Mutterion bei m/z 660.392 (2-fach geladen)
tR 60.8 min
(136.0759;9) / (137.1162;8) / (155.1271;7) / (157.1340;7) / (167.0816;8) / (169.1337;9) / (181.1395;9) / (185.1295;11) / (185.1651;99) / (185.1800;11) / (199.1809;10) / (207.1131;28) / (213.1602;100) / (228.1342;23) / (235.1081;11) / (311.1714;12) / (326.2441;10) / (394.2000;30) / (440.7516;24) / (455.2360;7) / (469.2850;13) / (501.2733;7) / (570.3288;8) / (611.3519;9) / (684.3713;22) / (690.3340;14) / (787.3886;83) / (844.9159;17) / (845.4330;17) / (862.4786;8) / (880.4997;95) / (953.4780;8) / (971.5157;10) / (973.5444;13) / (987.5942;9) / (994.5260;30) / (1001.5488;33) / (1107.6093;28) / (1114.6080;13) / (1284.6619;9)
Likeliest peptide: VILNPVNTNLSK(+8.01)
Certainty: firm
Theoretical neutral mass: 1318.7700 Da | Backbone bonds with an ion: 7 of 11 | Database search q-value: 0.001 | Protein match: Kinesin-like protein KIF13B (KIF13B, Q9NQT8) | Location: 35-46 | Order not fixed by the main ion series: V1-I2, P5-V6, N9-S11
Marked peaks: 155.1271 y1; 469.2850 y4; 570.3288 y5; 684.3713 y6; 880.4997 y8; 440.7516 y8(2+); 994.5260 y9; 1107.6093 y10; 213.1602 b2; 326.2441 b3; 137.1162 y1-18; 862.4786 y8-18; 185.1651 a2; 228.1342 int. LN; 311.1714 int. NPV

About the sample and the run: The sample is from Homo sapiens. Conditions of this sample: strain: SNU-1; material: cells; health: stomach cancer; fraction: fraction 7. The protein sample was treated with trypsin for digestion. The peptide ions were fragmented by HCD; the mass spectrometer was Q Exactive.